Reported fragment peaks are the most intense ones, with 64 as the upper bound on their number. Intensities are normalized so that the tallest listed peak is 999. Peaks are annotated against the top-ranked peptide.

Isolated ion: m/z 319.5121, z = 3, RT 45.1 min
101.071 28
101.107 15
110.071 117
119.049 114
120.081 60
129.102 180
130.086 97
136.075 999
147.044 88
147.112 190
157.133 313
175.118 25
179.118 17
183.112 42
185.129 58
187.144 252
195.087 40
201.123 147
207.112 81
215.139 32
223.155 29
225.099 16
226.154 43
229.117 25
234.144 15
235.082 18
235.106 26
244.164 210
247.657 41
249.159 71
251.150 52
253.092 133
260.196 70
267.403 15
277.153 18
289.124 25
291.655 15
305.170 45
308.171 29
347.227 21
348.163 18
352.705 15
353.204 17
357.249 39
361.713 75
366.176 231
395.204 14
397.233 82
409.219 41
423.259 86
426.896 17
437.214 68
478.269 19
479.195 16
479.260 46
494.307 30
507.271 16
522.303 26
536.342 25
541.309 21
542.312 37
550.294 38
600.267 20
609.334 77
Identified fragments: [(147.112, "y1"), (244.164, "y2"), (357.249, "y3"), (494.307, "y4"), (247.657, "y4++"), (609.334, "y5"), (305.170, "y5++"), (361.713, "y6++"), (397.233, "y7++"), (235.106, "b2"), (129.102, "y1-H2O"), (130.086, "y1-NH3"), (226.154, "y2-H2O"), (352.705, "y6-H2O++"), (207.112, "a2"), (157.133, "internal AL-CO"), (185.129, "internal AL"), (201.123, "internal LD-CO"), (223.155, "internal HI-CO"), (225.099, "internal DH-CO"), (229.117, "internal LD"), (251.150, "internal HI"), (253.092, "internal DH"), (366.176, "internal LDH"), (437.214, "internal ALDH"), (479.260, "internal LDHI"), (101.107, "immonium K"), (110.071, "immonium H"), (136.075, "immonium Y")]
ID: YALDHIPK
Chance of being right: 0.99
Lower-ranked matches: none in contention
PTMs: none | Precursor error: +1.8 ppm | Bond coverage: 7 of 7 | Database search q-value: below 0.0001 | From protein: Crooked neck protein (Mp_6g08750, A0AAF6BQ02) | Neutral mass: 955.514 Da | Order taken from the database: none

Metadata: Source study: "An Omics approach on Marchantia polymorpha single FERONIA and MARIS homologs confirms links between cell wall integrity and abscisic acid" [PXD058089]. The sample was sourced from Marchantia polymorpha. Sample details: run type: fraction series; material: thallus with rhizoids; pooled conditions: Tak-1, Tak-2, Mpfer-1, Mpmri-1; extract: strong cation exchange fractionation; fraction: SCX fraction 8. The peptides come from proteins digested with trypsin. The mass spectrometer used was Q Exactive Plus, with HCD as the fragmentation method.